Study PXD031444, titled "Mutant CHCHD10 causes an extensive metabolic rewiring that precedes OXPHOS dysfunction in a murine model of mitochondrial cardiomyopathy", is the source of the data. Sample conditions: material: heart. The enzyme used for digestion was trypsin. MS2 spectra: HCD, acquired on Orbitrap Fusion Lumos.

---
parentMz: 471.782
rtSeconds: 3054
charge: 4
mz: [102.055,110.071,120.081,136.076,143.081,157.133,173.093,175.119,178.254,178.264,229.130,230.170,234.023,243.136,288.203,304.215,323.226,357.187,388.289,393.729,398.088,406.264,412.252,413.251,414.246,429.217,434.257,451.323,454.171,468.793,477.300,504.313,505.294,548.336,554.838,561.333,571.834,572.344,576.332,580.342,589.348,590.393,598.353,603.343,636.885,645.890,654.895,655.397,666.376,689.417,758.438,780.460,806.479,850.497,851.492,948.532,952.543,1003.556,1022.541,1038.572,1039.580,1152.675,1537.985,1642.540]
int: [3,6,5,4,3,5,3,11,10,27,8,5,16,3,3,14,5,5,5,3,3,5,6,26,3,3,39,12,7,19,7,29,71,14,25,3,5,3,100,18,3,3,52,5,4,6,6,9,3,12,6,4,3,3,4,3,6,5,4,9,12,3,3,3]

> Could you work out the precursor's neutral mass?
Take the m/z, subtract 1.00728, multiply what remains by 4, and you get 1883.099 Da.

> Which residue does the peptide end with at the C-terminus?
Arginine, written R.

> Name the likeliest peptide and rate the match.
(+304.21)-EAALSTALSEK(+304.21)R 99%

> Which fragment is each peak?
102.055 imm E; 143.081 internal AA; 173.093 internal TA; 175.119 y1; 304.215 y2^2; 406.264 a1; 412.252 y4^2; 434.257 b1; 468.793 y5^2; 477.300 a2; 504.313 y6^2; 505.294 b2; 548.336 a3; 554.838 y7^2; 576.332 b3; 589.348 y8-H2O^2; 590.393 y2-NH3; 598.353 y8^2; 645.890 y9-H2O^2; 654.895 y9^2; 655.397 y9^2 isotope; 689.417 b4; 758.438 b5-H2O; 948.532 b7

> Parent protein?
Prelamin-A/C (Lmna, P48678), residues 145 to 156.

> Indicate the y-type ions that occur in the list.
y1, y2, y4, y5, y6, y7, y8 and y9.